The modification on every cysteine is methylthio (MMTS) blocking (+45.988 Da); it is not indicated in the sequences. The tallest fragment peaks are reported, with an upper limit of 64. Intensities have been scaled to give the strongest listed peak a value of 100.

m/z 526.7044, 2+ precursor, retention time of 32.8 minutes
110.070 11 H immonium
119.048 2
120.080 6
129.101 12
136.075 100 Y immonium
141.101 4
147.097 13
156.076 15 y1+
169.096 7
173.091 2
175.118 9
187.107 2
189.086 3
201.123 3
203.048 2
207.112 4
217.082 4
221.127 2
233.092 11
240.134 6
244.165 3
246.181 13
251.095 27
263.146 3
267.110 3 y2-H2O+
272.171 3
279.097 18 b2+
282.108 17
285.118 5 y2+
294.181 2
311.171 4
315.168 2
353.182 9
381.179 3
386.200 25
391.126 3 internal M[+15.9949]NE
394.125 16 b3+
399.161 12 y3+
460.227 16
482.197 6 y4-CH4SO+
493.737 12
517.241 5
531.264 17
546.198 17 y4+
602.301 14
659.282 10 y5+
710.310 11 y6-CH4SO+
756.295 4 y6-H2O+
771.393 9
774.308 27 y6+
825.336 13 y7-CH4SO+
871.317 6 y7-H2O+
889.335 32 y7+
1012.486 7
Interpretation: YDDLM[+15.9949]NEH
ID confidence: 99%
Modifications: oxidation on M5; Molecular formula: C43H61N11O18S; Precursor mass error: +2.4 ppm; Explained intensity: 52%; Backbone bonds with an ion: 7 of 7; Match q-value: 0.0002; Neutral mass: 1051.394 Da; Order not fixed by the main ion series: none

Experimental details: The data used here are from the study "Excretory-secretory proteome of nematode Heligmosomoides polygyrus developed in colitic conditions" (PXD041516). Species: Heligmosomoides polygyrus bakeri. Sample conditions: material: excretory-secretory products; time: L4 stage (6 days post infection). Enzyme used for proteolysis: trypsin. Source instrument: LTQ Orbitrap Elite.